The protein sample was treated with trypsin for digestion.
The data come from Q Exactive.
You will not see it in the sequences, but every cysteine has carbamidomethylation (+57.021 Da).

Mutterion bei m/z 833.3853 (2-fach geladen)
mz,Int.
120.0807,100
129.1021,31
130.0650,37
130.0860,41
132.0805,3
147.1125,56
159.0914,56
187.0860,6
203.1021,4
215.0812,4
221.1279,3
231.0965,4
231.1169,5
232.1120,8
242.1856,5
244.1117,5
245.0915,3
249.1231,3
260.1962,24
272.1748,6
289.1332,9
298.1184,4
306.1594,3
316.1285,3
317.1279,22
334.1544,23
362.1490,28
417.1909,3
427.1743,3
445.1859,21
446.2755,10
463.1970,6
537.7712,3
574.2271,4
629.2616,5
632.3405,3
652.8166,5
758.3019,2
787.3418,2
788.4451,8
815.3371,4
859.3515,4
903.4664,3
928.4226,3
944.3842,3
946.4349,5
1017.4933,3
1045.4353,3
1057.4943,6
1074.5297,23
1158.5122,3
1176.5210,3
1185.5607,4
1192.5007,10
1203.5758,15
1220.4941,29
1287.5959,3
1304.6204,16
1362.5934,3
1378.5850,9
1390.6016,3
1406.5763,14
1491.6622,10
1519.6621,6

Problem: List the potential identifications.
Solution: [Formyl]-WFTEGNDRGEWLK
Estimated confidence: highly likely

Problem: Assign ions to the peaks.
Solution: y1 +K (147.11), y2 +L (260.20), y3 +W (446.28), y5 +GE (632.34), y6 +R (788.45), y7 +D (903.47), y9 +GN (1074.53), y9++ (537.77), y10 +E (1203.58), y11 +T (1304.62), y11++ (652.82), b1 +[Formyl]-W (215.08), b2 +F (362.15), b3 +T (463.20), b10 (1220.49), b11 +W (1406.58), b12 +L (1519.66), y1-H2O (129.10), y1-NH3 (130.09), y2-H2O (242.19), y10-H2O (1185.56), y11-NH3 (1287.60), b3-H2O (445.19), b4-H2O (574.23), a1 (187.09), a2 (334.15), a10 (1192.50), a11 (1378.59), a12 (1491.66), int(TE-CO) (203.10), int(FT-CO) (221.13), int(TE) (231.10), int(FT) (249.12), int(EW-H2O) (298.12), int(EW) (316.13), imm F (120.08), imm W (159.09)